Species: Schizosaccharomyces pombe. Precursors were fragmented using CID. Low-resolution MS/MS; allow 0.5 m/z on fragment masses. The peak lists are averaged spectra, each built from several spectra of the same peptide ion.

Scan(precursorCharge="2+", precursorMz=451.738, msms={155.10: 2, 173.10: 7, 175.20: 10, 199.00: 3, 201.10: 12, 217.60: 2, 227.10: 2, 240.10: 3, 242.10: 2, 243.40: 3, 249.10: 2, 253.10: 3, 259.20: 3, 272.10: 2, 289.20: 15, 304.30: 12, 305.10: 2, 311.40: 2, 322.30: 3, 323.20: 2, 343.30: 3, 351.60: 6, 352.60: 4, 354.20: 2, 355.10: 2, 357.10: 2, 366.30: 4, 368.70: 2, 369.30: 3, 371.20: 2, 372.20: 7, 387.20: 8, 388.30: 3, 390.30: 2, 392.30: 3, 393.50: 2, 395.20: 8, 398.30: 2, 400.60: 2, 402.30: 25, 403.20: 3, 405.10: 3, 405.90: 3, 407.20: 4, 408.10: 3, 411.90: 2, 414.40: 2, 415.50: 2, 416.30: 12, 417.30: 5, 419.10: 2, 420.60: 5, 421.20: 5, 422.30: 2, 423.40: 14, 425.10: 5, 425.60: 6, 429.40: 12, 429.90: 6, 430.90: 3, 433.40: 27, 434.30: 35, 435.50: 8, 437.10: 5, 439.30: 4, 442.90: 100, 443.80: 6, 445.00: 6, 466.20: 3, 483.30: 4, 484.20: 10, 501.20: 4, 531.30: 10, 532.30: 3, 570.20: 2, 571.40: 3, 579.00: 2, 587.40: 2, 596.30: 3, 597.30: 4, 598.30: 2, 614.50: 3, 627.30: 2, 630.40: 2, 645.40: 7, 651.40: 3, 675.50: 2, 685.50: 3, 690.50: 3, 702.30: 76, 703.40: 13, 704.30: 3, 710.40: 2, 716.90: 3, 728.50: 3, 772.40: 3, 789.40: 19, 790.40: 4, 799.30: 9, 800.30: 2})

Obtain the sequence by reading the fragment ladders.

The precursor at m/z 451.738 with charge 2+ has a neutral mass of 901.461 Da.

We read the y series from the C-terminus, starting from water plus a proton (19.018):
y1 175.20: +156.18 = R
y2 289.20: +114.00 = N
y3 402.30: +113.10 = L/I
y4 531.30: +129.00 = E
y5 645.40: +114.10 = N
y6 702.30: +56.90 = G
y7 789.40: +87.10 = S
Final y -> MH+: 113.07 = L/I

Here is the b series, read from the N-terminus and starting from a proton (1.007):
b2 201.10: +200.09 = a gap that could be A + E, or C + P, or L/I + S, or T + V
b4 372.20: +171.10 = a gap that could be G + N
b5 501.20: +129.00 = E
Subtract the last b ion from the whole peptide (MH+, less water): 383.26 = a gap of unknown composition

Assigned peptide LSGNEINR, theoretical mass 901.462 Da. Caveat: nothing in these steps tells L from I.

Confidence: very high
Peaks accounted for:
y1: 175.20
y2: 289.20
y3: 402.30
y4: 531.30
y5: 645.40
y6: 702.30
y7: 789.40
y7 2+: 395.20
b2: 201.10
b4: 372.20
b5: 501.20
y5-H2O: 627.30
y7-NH3: 772.40
b3-H2O: 240.10
b4-H2O: 354.20
b5-H2O: 483.30
b5-NH3: 484.20
b6-H2O: 596.30
b6-NH3: 597.30
b7-H2O: 710.40
a2: 173.10
p-H2O 2+: 442.90
y3 M+1: 403.20
y4 M+1: 532.30
b6-NH3 M+1: 598.30
y6 M+1: 703.40
y7 M+1: 790.40